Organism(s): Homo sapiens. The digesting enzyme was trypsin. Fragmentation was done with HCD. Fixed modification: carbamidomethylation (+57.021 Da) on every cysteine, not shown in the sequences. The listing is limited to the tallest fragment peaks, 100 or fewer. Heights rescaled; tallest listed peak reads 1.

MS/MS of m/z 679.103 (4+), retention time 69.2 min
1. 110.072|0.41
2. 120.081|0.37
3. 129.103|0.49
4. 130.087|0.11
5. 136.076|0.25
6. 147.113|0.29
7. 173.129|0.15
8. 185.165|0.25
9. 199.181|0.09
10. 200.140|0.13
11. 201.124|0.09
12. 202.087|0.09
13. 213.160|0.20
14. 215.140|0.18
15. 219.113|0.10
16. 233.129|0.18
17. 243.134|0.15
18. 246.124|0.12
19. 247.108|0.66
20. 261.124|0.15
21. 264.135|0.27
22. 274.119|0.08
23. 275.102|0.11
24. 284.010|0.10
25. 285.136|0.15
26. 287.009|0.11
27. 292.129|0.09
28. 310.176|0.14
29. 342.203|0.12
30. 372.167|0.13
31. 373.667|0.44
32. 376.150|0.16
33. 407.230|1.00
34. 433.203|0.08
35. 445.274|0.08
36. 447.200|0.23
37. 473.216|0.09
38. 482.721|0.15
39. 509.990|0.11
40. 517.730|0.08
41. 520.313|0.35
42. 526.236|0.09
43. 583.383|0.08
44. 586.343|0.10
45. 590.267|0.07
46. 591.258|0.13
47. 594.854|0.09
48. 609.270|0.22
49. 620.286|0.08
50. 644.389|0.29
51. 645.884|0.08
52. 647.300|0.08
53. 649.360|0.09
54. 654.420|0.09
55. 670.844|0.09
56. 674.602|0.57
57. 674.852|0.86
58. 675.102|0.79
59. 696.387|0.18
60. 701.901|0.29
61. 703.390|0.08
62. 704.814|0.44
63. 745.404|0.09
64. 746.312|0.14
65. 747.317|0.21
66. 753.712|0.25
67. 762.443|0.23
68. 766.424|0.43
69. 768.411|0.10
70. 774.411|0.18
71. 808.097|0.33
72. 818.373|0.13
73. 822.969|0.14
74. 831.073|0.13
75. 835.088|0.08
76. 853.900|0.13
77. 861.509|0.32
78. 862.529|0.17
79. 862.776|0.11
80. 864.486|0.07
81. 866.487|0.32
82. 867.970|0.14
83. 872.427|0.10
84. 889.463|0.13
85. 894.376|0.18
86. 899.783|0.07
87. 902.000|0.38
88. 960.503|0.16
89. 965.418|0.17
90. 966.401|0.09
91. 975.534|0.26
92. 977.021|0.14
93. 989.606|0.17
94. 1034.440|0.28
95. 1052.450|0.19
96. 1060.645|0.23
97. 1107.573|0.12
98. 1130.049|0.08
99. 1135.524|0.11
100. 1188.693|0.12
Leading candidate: QYTSFHFASLEDVQAKVLEIPYK (prob. 99%)
Chemical formula: C127H189N29O37
Theoretical neutral mass: 2712.3799 Da
Bonds covered: 21 of 22
Source protein: Serpin B3 (SERPINB3, P29508)
Residues: 215-237
Precursor neutral mass: 2712.383 Da
Fragment assignments: y3 at 407.230, parent-NH3++++ at 674.852, parent-NH3++++ 13C at 675.102, parent-H2O++++ at 674.602, y1-H2O at 129.103, b6-H2O++ at 373.667, b12-H2O++ at 704.814, y13++ at 766.424, Imm-H at 110.072, y16++ at 902.000, Imm-F at 120.081, y4 at 520.313, y21+++ at 808.097, y15++ at 866.487, y7 at 861.509, y12++ at 701.901, y11++ at 644.389, y1 at 147.113, a2 at 264.135, y17++ at 975.534, int. VL-CO at 185.165, Imm-Y at 136.076, y9 at 1060.645, b7-H2O++ at 447.200, y6 at 762.443, b5-H2O at 609.270, b6-NH3 at 747.317, int. VL at 213.160, b9-NH3 at 1052.450, y18+++ at 696.387, y20+++ at 774.411, int. LE-CO at 215.140, int. PY-CO at 233.129, b7-NH3 at 894.376, b8-NH3 at 965.418, y8 at 989.606, b3-NH3 at 376.150, int. FH at 285.136, int. LE at 243.134, int. PY at 261.124, b8-H2O++ at 482.721, int. SL-CO at 173.129, y14++ at 822.969, y2 at 310.176, int. AK at 200.140, int. SFH at 372.167, b15-H2O++ at 853.900, b14-H2O++ at 818.373, int. VLE at 342.203, y10 at 1188.693, y1-NH3 at 130.087, b2-NH3 at 275.102, y10-NH3++ at 586.343, int. FA at 219.113, b2 at 292.129, int. TSFH at 473.216, y5 at 649.360, b9-H2O++ at 526.236, y19+++ at 745.404, int. SL at 201.124, y10++ at 594.854, b2-H2O at 274.119, b11-H2O++ at 647.300